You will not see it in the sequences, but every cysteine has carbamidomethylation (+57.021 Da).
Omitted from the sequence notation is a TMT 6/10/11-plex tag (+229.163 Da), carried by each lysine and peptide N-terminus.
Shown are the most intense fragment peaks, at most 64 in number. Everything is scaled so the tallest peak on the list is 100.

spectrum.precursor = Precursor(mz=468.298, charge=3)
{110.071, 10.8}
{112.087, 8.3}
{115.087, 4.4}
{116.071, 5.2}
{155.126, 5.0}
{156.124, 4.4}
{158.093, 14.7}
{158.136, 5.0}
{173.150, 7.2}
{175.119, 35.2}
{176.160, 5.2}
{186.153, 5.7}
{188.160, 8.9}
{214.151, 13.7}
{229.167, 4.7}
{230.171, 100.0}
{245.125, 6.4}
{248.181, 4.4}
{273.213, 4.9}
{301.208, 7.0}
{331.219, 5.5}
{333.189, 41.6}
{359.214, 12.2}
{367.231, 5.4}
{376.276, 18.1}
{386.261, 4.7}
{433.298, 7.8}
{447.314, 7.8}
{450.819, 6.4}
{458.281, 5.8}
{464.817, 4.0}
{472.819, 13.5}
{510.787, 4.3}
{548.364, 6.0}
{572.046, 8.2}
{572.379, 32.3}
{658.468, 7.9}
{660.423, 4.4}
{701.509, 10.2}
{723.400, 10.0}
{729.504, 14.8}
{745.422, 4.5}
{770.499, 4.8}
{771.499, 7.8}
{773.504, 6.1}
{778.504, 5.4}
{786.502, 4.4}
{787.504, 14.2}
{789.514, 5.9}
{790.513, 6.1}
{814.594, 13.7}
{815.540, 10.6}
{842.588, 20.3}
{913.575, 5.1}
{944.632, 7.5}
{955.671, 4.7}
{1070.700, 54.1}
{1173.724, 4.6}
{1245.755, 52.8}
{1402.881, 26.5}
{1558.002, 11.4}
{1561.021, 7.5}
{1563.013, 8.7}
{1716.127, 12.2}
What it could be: {"AKAILDASR": "very high"}
Mods: only the fixed ones; Formula: C56[13C]8H113N15[15N]2O17; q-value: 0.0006; Protein match: Nucleolar protein 56 (NOP56, O00567); Protein's organism: Homo sapiens; Measured neutral mass: 1401.872 Da
Annotation:
112.087: imm(R-NH3)
158.093: y1-NH3+
175.119: y1+
230.171: whole tag
245.125: y2-NH3+
273.213: a1+
301.208: b1+
333.189: y3+
658.468: b2+
701.509: a3+
729.504: b3+
745.422: y7+
814.594: a4+
842.588: b4+
955.671: b5+
1070.700: b6+
1402.881: prec+

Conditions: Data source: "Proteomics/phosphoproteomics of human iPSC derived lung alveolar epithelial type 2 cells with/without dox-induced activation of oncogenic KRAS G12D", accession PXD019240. The sample was prepared from Homo sapiens. Conditions of this sample: strain: iPSC line with NKX2-1 GFP and SFTPC tdTomato reporters; material: iPSC-derived alveolar epithelial type 2 cells; genotype: doxycycline-inducible KRAS G12D in AAVS1; extract: whole proteome; tmt mix: doxycycline vs vehicle. Protein digestion was performed with trypsin. The data come from Q Exactive HF-X. Processing: isotope clusters collapsed and converted to charge 1; other peaks left as measured.